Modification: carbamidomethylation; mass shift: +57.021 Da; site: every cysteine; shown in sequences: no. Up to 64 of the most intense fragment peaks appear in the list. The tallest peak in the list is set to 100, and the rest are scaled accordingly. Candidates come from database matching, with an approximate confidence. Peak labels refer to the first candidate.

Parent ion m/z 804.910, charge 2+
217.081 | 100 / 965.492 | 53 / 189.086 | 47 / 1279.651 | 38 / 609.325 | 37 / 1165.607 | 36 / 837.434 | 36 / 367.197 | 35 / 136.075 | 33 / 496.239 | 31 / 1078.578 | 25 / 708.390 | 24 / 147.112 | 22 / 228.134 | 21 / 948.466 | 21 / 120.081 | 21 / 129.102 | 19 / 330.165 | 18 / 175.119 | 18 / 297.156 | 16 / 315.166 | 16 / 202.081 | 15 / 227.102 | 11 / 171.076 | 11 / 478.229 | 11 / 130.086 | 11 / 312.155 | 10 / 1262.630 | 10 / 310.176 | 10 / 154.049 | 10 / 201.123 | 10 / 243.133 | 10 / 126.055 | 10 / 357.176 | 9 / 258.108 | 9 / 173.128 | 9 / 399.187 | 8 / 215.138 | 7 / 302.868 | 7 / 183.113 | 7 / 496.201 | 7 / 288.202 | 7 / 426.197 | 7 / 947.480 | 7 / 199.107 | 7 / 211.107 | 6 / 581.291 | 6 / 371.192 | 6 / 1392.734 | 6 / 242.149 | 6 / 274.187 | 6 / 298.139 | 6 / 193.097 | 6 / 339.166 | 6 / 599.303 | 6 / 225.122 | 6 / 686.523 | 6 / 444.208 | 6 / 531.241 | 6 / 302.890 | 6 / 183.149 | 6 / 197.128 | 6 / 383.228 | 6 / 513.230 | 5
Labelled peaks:
ion	m/z
y1-H2O	129.102
y1-NH3	130.086
imm. Y	136.075
y1	147.112
int(SL-CO)	173.128
int(SL-H2O)	183.113
a2	189.086
int(SL)	201.123
int(NS)	202.081
int(EL-CO)	215.138
b2	217.081
int(EL-H2O)	225.122
int(LN)	228.134
int(LQ)	242.149
int(EL)	243.133
int(QE)	258.108
int(LNS-H2O)	297.156
y2	310.176
b3-H2O	312.155
int(LNS)	315.166
b3	330.165
int(ELN-H2O)	339.166
int(ELN)	357.176
y3	367.197
int(LQE)	371.192
b4-H2O	426.197
b4	444.208
y4-H2O	478.229
y4	496.239
b5-H2O	513.230
b5	531.241
y5	609.325
y6	708.390
y7	837.434
y8-H2O	947.480
y8-NH3	948.466
y8	965.492
y9	1078.578
y10	1165.607
y11-NH3	1262.630
y11	1279.651
y12	1392.734
Call: SELNSLQEVLEGYK
Match confidence: 0.99
Intensity explained: 82%
Cleavages seen: 12 of 13
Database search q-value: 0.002
Neutral mass: 1607.805 Da
Termini: one end was not made by the enzyme
Order not shown by the fragments: S1-E2

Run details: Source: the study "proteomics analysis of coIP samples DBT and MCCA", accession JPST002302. Sample: Mus musculus. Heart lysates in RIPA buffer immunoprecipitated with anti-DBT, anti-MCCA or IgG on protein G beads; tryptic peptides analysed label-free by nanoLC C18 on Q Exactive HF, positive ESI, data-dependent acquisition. The digestion used trypsin. Dissociation method: HCD.